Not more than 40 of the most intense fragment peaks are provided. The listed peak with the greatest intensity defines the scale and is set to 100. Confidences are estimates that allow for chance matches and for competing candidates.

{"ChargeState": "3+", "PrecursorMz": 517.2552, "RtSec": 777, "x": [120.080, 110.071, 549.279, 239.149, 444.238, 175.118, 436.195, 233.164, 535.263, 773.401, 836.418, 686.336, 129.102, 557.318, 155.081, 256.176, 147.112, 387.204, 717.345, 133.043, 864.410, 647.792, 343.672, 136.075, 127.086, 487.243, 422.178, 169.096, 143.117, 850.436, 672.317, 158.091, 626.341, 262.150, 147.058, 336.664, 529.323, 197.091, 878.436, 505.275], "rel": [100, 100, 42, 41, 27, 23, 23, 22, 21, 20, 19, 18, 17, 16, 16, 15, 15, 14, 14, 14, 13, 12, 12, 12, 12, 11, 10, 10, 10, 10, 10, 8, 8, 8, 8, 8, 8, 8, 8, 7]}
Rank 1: VRPGFC(cam)FHLC(pam)SR [0.90]
Molecular formula: C68H104N22O16S2
Monoisotopic mass: 1548.7442 Da
Error: -0.3 ppm
Cleavages seen: 8 of 11
Species: Homo sapiens
Order not fixed by the main ion series: V1-R2, P3-F5
What each peak is:
110.071 → immonium H
120.080 → b2-NH3++
127.086 → internal PG-CO
133.043 → immonium C(cam)
155.081 → internal PG
158.091 → y1-NH3
175.118 → y1
239.149 → b2-NH3
256.176 → b2
262.150 → y2
343.672 → y5++
436.195 → y3
529.323 → a5
549.279 → y4
557.318 → b5
647.792 → y10++
686.336 → y5
717.345 → b6
836.418 → a7
864.410 → b7

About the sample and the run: The sample was obtained from Homo sapiens. Sample details: strain: MDA-MB-231; material: cell lysate; genotype: stable Flag-NUSAP1 expression; health: triple-negative breast cancer; treatment: MG132; dose: 10 µM; time: 6 h; extract: anti-Flag immunoprecipitation. Enzyme: trypsin. The peptide ions were fragmented by HCD; the mass spectrometer was Q Exactive HF.